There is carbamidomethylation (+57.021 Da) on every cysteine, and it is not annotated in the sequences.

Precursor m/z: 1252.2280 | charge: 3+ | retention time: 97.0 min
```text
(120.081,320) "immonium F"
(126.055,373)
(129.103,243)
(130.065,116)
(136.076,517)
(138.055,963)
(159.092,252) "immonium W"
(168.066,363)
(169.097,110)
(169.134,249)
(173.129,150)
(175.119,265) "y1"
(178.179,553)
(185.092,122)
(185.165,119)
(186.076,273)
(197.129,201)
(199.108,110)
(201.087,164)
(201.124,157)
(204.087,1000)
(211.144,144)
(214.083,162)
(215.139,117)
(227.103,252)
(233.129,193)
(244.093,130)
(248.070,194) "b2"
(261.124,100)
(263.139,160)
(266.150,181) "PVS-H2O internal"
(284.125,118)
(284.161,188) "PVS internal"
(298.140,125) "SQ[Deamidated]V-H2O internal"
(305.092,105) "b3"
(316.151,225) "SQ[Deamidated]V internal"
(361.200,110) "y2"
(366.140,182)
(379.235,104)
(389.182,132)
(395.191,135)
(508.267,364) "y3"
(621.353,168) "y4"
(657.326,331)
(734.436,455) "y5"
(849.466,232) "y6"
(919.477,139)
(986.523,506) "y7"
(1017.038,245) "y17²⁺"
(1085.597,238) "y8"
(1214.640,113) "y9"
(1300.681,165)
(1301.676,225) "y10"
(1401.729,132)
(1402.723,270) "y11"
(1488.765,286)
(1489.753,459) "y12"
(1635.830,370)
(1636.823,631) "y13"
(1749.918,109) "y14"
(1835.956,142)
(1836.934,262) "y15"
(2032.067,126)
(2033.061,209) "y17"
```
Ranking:
1. SCGSSCADSFVSSSSSQ[Deamidated]PVSIFSTSQ[Deamidated]VHDLIFWR (90%)
Mods: deamidation on Q17 and deamidation on Q26
Precursor error: +1.6 ppm
Neutral mass: 3753.662 Da
Residues whose order the peaks leave open: S1-C2, S4-Q17, P18-V19

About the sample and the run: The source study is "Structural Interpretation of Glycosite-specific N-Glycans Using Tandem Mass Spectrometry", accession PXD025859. Cleaved with trypsin. Acquired on Orbitrap Fusion Lumos with HCD.